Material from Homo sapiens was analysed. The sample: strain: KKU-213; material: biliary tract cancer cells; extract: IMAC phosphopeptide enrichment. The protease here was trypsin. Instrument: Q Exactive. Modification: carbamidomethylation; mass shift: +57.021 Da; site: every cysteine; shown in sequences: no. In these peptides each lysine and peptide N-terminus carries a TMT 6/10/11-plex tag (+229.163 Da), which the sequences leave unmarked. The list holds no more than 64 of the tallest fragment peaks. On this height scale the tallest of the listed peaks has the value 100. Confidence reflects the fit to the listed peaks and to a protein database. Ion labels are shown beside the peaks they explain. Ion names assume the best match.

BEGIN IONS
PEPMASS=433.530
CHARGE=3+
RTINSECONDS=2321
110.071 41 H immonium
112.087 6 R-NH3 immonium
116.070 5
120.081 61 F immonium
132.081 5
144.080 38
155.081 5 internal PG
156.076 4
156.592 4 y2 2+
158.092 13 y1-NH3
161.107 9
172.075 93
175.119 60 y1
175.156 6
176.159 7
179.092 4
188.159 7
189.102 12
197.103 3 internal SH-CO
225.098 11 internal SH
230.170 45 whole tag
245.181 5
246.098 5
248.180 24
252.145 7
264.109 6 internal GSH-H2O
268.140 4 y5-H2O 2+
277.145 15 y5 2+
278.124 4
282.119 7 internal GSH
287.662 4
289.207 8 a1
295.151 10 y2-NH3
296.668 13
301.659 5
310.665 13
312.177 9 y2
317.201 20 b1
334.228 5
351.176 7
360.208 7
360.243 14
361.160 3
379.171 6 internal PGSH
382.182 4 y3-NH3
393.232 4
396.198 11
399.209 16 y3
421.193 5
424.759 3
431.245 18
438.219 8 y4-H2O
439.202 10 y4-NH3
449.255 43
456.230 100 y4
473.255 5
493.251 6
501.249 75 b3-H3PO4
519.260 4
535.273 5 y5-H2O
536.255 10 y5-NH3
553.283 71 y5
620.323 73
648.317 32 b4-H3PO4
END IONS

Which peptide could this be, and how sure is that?
SDS[Phospho]FPGSHR, 98%

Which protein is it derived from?
Rho guanine nucleotide exchange factor 5 (ARHGEF5, Q12774), residues 604 to 612.

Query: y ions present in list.
y1, y2, y3, y4 and y5.